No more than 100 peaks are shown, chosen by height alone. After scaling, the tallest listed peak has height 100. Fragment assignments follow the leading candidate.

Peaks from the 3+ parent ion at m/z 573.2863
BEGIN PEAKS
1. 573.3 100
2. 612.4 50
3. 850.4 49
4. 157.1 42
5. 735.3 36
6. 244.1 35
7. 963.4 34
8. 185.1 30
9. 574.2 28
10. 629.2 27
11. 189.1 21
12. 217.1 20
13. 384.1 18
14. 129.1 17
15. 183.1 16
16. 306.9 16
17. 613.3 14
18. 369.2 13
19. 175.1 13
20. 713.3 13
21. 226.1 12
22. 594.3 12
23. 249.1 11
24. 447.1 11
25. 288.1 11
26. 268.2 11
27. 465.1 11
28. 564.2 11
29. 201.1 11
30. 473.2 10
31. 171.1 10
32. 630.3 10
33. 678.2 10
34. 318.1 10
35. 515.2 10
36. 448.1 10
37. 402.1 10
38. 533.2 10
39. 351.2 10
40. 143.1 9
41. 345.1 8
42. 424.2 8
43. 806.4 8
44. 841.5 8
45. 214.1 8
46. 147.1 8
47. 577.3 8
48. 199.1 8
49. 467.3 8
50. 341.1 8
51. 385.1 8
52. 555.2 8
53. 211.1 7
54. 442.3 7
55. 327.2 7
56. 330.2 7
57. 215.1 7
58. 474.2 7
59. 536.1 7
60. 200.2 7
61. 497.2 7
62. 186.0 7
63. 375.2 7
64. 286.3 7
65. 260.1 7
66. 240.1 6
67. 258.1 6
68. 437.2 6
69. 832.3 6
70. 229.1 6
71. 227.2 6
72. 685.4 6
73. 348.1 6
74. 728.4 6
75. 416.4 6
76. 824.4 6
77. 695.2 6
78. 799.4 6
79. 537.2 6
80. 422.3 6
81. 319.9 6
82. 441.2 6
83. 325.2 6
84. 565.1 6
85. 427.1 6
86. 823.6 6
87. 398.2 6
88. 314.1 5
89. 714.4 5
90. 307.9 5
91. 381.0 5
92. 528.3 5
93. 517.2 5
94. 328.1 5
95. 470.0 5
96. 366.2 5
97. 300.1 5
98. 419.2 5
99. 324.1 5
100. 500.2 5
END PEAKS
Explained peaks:
| m/z | ion |
|---|---|
| 147.1 | y1 |
| 244.1 | y2 |
| 345.1 | y3 |
| 402.1 | y4 |
| 515.2 | y5 |
| 612.4 | y6 |
| 306.9 | y6++ |
| 713.3 | y7 |
| 841.5 | y8 |
| 217.1 | b2 |
| 318.1 | b3 |
| 465.1 | b4 |
| 564.2 | b5 |
| 678.2 | b6 |
| 129.1 | y1-H2O |
| 300.1 | b3-H2O |
| 447.1 | b4-H2O |
| 189.1 | a2 |
| 613.3 | y6 isotope |
| 714.4 | y7 isotope |
Rank 1: SETM[Oxidation]VNAQQTPLGTPK (prob. 99%)
Formula: C71H120N20O27S | Monoisotopic mass: 1716.8353 Da | Precursor error: +1.1 ppm | Protein match: Paralemmin-1 (Palm, Q920Q0) | Position in protein: 132-147 | Protein's organism: Rattus norvegicus | Precursor neutral mass: 1716.837 Da | Stretches of unproven order: S1-E2, A7-Q8

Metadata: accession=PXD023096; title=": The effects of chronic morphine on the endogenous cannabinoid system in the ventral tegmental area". The sample material stems from Rattus norvegicus. Sample conditions: strain: Sprague Dawley; material: ventral tegmental area tissue; extract: RIPA lysate, SDS-PAGE in-gel trypsin digest. The instrument in this experiment was Orbitrap Fusion Lumos. MS2 resolution: low (0.5 m/z tolerance).